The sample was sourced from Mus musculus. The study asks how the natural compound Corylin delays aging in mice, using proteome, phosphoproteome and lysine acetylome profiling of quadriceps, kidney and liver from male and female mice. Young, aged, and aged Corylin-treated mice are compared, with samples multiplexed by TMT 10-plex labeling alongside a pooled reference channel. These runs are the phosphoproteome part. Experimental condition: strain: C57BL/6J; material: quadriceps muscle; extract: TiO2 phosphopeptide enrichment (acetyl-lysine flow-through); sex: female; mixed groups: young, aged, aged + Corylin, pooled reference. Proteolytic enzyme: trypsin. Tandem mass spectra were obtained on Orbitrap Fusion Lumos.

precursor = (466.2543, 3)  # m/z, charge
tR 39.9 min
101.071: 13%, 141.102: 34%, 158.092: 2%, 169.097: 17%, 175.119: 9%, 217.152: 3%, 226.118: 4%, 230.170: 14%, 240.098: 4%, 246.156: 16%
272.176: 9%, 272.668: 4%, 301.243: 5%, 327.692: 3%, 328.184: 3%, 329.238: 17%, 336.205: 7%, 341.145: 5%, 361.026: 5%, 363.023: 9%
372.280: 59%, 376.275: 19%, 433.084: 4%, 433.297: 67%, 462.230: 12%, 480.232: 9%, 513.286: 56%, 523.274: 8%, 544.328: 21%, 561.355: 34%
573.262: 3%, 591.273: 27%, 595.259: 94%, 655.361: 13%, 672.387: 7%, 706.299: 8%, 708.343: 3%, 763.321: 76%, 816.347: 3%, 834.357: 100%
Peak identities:
- 376.275: y1 +K[TMT6plex]
- 433.297: y2 +G
- 217.152: y2++
- 561.355: y3 +Q
- 329.238: b1 +[TMT6plex]-V
- 480.232: b2 +C[Trioxidation]
- 595.259: b3 +D
- 708.343: b4 +L
- 544.328: y3-NH3
- 272.668: y3-NH3++
- 672.387: y4-NH3
- 301.243: a1
- 101.071: imm. Q
- 230.170: whole tag
Peptide call: [TMT6plex]-VC[Trioxidation]DLQQGK[TMT6plex]
Probability: 90%
Mods: a TMT 6/10/11-plex tag on the N-terminus, trioxidation on C2 and a TMT 6/10/11-plex tag on K8 | Monoisotopic mass: 1395.7434 Da | Intensity explained: 38% | Backbone bonds with an ion: 7 of 7 | Organism: Mus musculus | Residues whose order the peaks leave open: none